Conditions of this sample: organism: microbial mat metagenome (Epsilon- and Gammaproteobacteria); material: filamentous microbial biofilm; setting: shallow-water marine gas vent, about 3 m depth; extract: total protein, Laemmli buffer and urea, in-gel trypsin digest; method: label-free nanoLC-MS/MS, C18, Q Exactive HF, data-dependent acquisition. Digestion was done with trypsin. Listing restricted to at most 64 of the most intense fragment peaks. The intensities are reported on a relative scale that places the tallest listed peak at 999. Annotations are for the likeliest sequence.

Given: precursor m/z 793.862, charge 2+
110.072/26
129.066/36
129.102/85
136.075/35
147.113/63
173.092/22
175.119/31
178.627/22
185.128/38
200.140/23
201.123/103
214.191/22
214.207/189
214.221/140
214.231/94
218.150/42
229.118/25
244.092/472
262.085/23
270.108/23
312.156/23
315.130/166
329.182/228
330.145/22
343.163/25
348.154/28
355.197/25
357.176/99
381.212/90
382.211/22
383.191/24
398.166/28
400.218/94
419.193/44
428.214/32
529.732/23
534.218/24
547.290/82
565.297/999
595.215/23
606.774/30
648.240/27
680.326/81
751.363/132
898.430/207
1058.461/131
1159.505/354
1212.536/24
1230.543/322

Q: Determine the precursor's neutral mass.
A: Evaluating 2 × (m/z − 1.00728) gives 1585.709 Da.

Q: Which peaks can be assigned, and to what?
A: 147.113: y1 | 218.150: y2 | 381.212: y3 | 565.297: y5 | 680.326: y6 | 751.363: y7 | 898.430: y8 | 1058.461: y9 | 529.732: y9++ | 1159.505: y10 | 1230.543: y11 | 129.066: b2 | 244.092: b3 | 357.176: b4 | 428.214: b5 | 129.102: y1-H2O | 200.140: y2-H2O | 201.123: y2-NH3 | 547.290: y5-H2O | 1212.536: y11-H2O | 606.774: y11-H2O++ | 329.182: a4 | 400.218: a5 | 173.092: internal-AT | 185.128: internal-IA | 229.118: internal-DI | 262.085: internal-TC(+57.02) | 330.145: internal-PSY-H2O | 348.154: internal-PSY | 419.193: internal-PSYA | 136.075: imm(Y)

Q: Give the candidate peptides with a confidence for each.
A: AGDIATC(+57.02)FADPSYAK
Est. probability: 99%
Competing matches: nothing close